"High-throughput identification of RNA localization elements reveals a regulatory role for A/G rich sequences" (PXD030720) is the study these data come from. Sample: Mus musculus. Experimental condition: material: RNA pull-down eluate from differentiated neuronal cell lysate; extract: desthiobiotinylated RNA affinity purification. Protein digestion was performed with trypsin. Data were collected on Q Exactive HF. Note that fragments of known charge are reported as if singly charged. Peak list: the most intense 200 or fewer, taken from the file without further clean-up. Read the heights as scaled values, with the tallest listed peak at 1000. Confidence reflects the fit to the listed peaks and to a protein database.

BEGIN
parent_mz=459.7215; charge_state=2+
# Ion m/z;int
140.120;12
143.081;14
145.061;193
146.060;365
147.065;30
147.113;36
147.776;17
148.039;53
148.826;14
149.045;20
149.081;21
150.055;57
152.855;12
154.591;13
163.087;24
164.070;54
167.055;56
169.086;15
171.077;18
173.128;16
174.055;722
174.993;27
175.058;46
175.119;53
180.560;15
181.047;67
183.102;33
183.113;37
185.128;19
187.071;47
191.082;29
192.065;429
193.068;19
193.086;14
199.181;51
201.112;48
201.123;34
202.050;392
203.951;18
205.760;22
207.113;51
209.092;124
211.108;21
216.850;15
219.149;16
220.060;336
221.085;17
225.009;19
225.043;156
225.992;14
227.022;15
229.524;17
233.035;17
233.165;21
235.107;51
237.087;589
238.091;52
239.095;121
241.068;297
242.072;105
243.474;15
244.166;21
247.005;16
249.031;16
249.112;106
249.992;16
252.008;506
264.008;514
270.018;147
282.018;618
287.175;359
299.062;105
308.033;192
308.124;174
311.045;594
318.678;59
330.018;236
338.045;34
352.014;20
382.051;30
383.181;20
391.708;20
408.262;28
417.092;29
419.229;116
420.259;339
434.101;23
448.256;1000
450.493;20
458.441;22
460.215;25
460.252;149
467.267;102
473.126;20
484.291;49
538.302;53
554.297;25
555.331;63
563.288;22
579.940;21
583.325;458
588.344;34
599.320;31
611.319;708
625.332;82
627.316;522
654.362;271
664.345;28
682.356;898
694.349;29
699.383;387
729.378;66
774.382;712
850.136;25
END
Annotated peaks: no assignments
Plausible peptides: no peptide assigned
Measured neutral mass: 917.428 Da